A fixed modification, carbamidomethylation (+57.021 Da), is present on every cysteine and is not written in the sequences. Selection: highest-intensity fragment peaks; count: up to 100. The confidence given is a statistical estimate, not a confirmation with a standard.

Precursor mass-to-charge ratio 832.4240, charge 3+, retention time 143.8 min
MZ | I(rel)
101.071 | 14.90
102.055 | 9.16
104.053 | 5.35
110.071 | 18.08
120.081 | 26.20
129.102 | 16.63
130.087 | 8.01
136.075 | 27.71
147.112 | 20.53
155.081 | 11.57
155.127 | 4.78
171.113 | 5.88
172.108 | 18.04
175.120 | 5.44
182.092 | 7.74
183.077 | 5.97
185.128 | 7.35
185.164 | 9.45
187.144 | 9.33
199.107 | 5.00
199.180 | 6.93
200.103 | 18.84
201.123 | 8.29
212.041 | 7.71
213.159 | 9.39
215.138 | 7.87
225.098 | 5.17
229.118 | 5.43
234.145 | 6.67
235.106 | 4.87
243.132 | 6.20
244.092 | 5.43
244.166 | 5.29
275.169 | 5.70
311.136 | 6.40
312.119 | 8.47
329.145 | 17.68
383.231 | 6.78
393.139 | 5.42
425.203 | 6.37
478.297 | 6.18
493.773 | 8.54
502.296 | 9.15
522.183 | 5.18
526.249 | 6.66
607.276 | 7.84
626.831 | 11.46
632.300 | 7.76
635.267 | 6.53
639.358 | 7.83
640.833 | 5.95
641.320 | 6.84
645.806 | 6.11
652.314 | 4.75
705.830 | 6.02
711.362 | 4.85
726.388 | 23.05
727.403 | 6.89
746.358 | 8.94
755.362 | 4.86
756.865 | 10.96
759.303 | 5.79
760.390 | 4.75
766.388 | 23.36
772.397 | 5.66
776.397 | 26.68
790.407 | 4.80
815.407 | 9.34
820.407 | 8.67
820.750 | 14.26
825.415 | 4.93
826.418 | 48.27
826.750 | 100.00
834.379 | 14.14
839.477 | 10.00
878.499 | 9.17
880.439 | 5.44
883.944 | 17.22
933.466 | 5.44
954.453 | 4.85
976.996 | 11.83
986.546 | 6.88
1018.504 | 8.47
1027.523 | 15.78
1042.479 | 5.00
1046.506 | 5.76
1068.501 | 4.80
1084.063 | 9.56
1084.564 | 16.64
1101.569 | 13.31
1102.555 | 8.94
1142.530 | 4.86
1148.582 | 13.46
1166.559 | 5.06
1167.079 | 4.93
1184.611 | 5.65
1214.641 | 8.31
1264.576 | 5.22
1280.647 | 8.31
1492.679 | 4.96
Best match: QAELTSVHSQAELDFLSHNLQK (confidence 0.99)
Theoretical neutral mass: 2494.2452 Da
Bond coverage: 16 of 21
Organism: Homo sapiens
Measured neutral mass: 2494.250 Da
Order not shown by the fragments: Q1-A2, S9-E12, N19-L20
Assignments:
m/z 147.112: y1
m/z 275.169: y2
m/z 502.296: y4
m/z 639.358: y5
m/z 726.388: y6
m/z 839.477: y7
m/z 986.546: y8
m/z 493.773: y8^2
m/z 1101.569: y9
m/z 1214.641: y10
m/z 815.407: y14^2
m/z 883.944: y15^2
m/z 933.466: y16^2
m/z 976.996: y17^2
m/z 1027.523: y18^2
m/z 1084.063: y19^2
m/z 1148.582: y20^2
m/z 200.103: b2
m/z 329.145: b3
m/z 755.362: b14^2
m/z 129.102: y1-H2O
m/z 130.087: y1-NH3
m/z 1018.504: y18-H2O^2
m/z 182.092: b2-H2O
m/z 183.077: b2-NH3
m/z 311.136: b3-H2O
m/z 312.119: b3-NH3
m/z 425.203: b4-NH3
m/z 526.249: b5-NH3
m/z 711.362: b7-H2O
m/z 1264.576: b12-NH3
m/z 632.300: b12-H2O^2
m/z 1492.679: b14-NH3
m/z 746.358: b14-H2O^2
m/z 1166.559: b21-NH3^2
m/z 101.071: a1
m/z 172.108: a2
m/z 826.418: p-H2O^3
m/z 826.750: p-NH3^3
m/z 187.144: int LT-CO
m/z 201.123: int LS
m/z 215.138: int LT
m/z 225.098: int HS
m/z 229.118: int LD
m/z 243.132: int EL
m/z 102.055: imm E
m/z 110.071: imm H
m/z 120.081: imm F
m/z 1084.564: y19^2 iso1

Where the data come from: Sample from Homo sapiens. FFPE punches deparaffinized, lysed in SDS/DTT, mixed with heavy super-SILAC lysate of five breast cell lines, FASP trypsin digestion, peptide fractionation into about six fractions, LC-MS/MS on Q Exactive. How were the ions fragmented? By HCD.